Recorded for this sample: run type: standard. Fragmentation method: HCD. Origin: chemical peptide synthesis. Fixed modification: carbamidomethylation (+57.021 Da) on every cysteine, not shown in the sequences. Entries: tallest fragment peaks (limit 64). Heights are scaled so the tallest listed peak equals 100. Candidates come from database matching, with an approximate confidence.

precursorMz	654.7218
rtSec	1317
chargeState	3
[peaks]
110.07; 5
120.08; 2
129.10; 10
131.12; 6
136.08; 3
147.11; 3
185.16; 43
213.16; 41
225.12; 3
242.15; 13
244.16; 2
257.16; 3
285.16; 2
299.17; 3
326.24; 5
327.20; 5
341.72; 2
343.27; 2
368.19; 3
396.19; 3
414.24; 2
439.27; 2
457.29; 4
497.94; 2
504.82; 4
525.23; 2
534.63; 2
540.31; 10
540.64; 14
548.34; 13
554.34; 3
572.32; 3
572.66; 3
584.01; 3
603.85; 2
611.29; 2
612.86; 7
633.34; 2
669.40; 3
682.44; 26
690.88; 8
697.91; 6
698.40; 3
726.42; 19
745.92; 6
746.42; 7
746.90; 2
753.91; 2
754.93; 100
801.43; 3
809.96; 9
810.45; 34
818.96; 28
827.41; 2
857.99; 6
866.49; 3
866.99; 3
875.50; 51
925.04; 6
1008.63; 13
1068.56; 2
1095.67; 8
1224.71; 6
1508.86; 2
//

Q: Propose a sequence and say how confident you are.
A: IVLQGGGLESPTKPKGRPK
Est. probability: 0.99
Lower-ranked matches: -

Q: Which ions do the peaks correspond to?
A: y1-H2O at 129.10, y1 at 147.11, a2 at 185.16, b2 at 213.16, int LQ at 242.15, y2 at 244.16, int GGGL at 285.16, int LQG at 299.17, b3 at 326.24, int PTK at 327.20, y6²⁺ at 341.72, int SPTK at 414.24, y4-H2O at 439.27, y4 at 457.29, y9²⁺ at 504.82, y10²⁺ at 548.34, y17³⁺ at 584.01, y11-H2O²⁺ at 603.85, y11²⁺ at 612.86, y12²⁺ at 669.40, y6 at 682.44, y13²⁺ at 697.91, y14²⁺ at 726.42, y15-H2O²⁺ at 745.92, y15-NH3²⁺ at 746.42, y15²⁺ at 754.93, y16-H2O²⁺ at 809.96, y16-NH3²⁺ at 810.45, y16²⁺ at 818.96, y17-H2O²⁺ at 866.49, y17-NH3²⁺ at 866.99, y17²⁺ at 875.50, y18²⁺ at 925.04, y9 at 1008.63, y10 at 1095.67, y11 at 1224.71, y15 at 1508.86